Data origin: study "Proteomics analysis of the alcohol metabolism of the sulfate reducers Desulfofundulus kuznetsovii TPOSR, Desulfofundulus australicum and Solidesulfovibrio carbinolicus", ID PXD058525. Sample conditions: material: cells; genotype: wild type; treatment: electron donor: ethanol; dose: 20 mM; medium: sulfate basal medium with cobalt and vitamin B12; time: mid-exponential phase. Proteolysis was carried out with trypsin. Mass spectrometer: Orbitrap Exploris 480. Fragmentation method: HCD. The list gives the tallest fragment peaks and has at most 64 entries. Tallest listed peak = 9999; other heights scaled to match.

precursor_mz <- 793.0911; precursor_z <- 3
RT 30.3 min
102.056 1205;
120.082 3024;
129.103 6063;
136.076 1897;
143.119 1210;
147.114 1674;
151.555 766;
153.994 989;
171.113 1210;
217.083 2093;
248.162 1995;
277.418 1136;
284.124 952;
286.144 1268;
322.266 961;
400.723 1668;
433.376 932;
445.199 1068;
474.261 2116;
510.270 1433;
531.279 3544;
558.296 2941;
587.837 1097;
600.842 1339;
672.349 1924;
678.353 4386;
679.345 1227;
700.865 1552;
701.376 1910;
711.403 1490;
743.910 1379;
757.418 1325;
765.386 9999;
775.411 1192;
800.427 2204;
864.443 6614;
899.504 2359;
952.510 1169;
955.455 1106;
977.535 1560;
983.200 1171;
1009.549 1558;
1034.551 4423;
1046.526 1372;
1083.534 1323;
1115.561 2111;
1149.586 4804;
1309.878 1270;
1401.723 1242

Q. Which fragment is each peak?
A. 147.114 is y1; 248.162 is y2; 474.261 is y4; 531.279 is y5; 678.353 is y6; 765.386 is y7; 864.443 is y8; 977.535 is y9; 1034.551 is y10; 1149.586 is y11; 701.376 is b6; 800.427 is b7; 400.723 is b7^2; 899.504 is b8; 1115.561 is b10; 558.296 is b10^2; 672.349 is b12^2; 700.865 is b13^2; 757.418 is b14^2; 952.510 is b18^2; 129.103 is y1-H2O; 143.119 is AV-CO internal; 171.113 is AV internal; 217.083 is SE internal; 284.124 is GPE internal; 102.056 is Imm-E; 120.082 is Imm-F

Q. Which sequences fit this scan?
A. KPKEM[Oxidation]AVVSEIDGLVSFGPETK (confidence 99%)

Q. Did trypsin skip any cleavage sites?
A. 1 (after K3).

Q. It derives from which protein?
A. DNA-directed RNA polymerase subunit beta' (rpoC, A0A4P6HIE3, Solidesulfovibrio carbinolicus), residues 1139 to 1160.